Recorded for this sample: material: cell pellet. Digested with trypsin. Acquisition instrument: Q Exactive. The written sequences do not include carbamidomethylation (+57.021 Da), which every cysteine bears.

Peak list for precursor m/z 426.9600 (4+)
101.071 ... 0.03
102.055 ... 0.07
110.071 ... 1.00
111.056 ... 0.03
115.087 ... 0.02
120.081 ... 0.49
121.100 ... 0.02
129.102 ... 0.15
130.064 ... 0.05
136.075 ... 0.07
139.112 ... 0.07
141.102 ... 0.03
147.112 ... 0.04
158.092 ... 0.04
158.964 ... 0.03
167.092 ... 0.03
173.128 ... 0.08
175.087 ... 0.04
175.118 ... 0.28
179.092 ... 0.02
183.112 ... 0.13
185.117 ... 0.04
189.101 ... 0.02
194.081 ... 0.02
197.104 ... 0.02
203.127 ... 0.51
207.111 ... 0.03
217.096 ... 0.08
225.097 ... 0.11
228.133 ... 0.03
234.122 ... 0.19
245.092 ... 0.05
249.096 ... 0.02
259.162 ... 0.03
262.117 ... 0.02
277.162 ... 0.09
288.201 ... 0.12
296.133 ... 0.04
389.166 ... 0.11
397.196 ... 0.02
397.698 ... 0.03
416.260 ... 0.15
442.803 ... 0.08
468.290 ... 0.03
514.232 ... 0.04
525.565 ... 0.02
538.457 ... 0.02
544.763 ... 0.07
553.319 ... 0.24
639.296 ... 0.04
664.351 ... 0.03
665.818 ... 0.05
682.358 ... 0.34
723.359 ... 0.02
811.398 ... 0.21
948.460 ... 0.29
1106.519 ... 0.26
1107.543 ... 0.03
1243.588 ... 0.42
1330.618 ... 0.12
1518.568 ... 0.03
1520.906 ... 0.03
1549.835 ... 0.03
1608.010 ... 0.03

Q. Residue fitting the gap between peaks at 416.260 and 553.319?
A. Between the peaks lies a gap of 137.059, matching histidine (H), for which the residue mass is 137.059.

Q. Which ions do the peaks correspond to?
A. [(175.118, "y1"), (288.201, "y2"), (416.260, "y3"), (553.319, "y4"), (277.162, "y4²⁺"), (682.358, "y5"), (811.398, "y6"), (948.460, "y7"), (1106.519, "y9"), (1243.588, "y10"), (1330.618, "y11"), (665.818, "y11²⁺"), (228.133, "b2"), (158.092, "y1-NH3"), (664.351, "y5-H2O"), (397.196, "y6-H2O²⁺"), (544.763, "y9-H2O²⁺"), (197.104, "SH-CO internal"), (225.097, "SH internal"), (234.122, "NF-CO internal"), (262.117, "NF internal"), (296.133, "HGT internal"), (101.071, "Imm-Q"), (102.055, "Imm-E"), (110.071, "Imm-H"), (120.081, "Imm-F")]

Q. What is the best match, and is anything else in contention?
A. LNFSHGTHEEHQIR - 99%

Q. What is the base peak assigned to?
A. At m/z 110.071 the ion is Imm-H, which denotes the immonium ion of histidine.

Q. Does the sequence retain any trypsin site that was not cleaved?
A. None present.

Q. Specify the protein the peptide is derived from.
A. Pyruvate kinase (HMPREF9195_00293, A0AA87NN21, Treponema medium), residues 33 to 46.

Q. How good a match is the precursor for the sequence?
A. That is an error of -1.1 ppm, since the calculated m/z is 426.9605.